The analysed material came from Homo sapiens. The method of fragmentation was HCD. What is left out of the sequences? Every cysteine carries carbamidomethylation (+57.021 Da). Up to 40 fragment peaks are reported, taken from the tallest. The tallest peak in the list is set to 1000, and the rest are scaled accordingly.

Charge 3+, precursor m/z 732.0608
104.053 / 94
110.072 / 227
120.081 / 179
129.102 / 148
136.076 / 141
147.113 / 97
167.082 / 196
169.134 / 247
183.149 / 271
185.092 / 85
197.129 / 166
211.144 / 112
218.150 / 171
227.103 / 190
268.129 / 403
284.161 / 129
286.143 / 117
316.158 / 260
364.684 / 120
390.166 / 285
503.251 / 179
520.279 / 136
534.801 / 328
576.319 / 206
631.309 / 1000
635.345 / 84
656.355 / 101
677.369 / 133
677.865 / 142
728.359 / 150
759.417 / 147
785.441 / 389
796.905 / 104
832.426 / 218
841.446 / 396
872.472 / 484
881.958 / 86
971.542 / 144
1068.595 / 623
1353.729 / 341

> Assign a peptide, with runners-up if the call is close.
* PEYLQPLPSTPVSPIELDAK (very high)

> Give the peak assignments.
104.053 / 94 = ?
110.072 / 227 = ?
120.081 / 179 = ?
129.102 / 148 = y1-H2O
136.076 / 141 = imm. Y
147.113 / 97 = y1
167.082 / 196 = PS-H2O internal
169.134 / 247 = PV-CO internal
183.149 / 271 = PL-CO internal
185.092 / 85 = PS internal
197.129 / 166 = PV internal
211.144 / 112 = PL internal
218.150 / 171 = y2
227.103 / 190 = b2
268.129 / 403 = ?
284.161 / 129 = PVS internal
286.143 / 117 = ?
316.158 / 260 = ?
364.684 / 120 = ?
390.166 / 285 = b3
503.251 / 179 = b4
520.279 / 136 = ?
534.801 / 328 = y10^2+
576.319 / 206 = y11-H2O^2+
631.309 / 1000 = b5
635.345 / 84 = ?
656.355 / 101 = ?
677.369 / 133 = y13^2+
677.865 / 142 = y13^2+ iso1
728.359 / 150 = b6
759.417 / 147 = ?
785.441 / 389 = y7
796.905 / 104 = ?
832.426 / 218 = ?
841.446 / 396 = b7
872.472 / 484 = y8
881.958 / 86 = ?
971.542 / 144 = y9
1068.595 / 623 = y10
1353.729 / 341 = y13

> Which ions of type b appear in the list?
b2, b3, b4, b5, b6 and b7.

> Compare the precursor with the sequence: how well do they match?
The calculated m/z comes out at 732.0596, for an error of +1.7 ppm.